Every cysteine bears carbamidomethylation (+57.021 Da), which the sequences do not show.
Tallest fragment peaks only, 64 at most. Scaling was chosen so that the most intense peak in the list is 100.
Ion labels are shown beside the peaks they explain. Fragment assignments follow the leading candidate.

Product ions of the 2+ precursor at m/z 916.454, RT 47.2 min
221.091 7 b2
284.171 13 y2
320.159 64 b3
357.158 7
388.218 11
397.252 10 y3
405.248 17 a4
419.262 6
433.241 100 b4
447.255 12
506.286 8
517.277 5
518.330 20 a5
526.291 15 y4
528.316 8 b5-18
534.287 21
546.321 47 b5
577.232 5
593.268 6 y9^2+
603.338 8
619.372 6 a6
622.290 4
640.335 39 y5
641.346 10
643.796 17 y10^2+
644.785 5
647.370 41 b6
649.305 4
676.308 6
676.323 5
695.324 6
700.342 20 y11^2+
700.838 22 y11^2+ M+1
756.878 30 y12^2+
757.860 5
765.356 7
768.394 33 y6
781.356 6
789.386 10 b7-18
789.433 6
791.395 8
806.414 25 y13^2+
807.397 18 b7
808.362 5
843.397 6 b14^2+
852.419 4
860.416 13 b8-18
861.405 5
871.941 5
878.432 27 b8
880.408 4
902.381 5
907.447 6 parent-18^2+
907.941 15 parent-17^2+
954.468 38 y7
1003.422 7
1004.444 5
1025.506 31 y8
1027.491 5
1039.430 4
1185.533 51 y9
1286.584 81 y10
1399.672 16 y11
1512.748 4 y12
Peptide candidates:
* GYVLITCAWQNEIHK (99%)
Molecular formula: C83H126N22O23S | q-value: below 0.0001 | Neutral mass: 1830.893 Da

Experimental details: The sample: organism: Macaca fascicularis; material: sperm. Enzymatic digestion was performed using trypsin. The data come from timsTOF Pro.